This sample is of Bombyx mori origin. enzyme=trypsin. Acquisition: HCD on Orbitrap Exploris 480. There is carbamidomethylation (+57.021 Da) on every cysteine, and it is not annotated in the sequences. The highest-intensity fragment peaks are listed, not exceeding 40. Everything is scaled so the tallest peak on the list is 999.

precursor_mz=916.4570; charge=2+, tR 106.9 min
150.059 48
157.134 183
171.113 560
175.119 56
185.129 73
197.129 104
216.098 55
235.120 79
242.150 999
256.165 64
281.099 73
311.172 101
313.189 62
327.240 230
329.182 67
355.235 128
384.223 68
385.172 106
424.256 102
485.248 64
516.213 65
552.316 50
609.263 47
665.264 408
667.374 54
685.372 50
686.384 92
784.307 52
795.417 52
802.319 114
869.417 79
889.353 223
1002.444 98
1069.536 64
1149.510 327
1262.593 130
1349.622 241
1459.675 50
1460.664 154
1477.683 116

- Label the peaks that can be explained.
  242.150: b3
171.113: b2
665.264: y6
1149.510: y10
1349.622: y12
327.240: a4
889.353: y8
157.134: int. AI-CO
1460.664: y13-NH3
1262.593: y11
355.235: b4
1477.683: y13
802.319: y7
385.172: int. PTGE
311.172: int. IQS-H2O
1002.444: y9
235.120: int. HP
281.099: y2
185.129: int. AI
384.223: int. AAIQ
329.182: int. IQS
516.213: int. PTGEM
485.248: int. FISH
256.165: int. AAI
313.189: int. AIQ
216.098: int. QS
784.307: y7-H2O
552.316: b6-H2O
1459.675: y13-H2O
150.059: y1

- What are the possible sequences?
  VAAIQSIFISHPTGEMM
Probability: 0.99

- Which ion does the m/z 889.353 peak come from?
  Peak m/z 889.353 -> y8: the last 8 residues (SHPTGEMM), charge 1+.

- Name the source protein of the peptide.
  Vitellogenin (VG, Q27309), residues 705 to 721 (other genes whose proteins hold it: 1).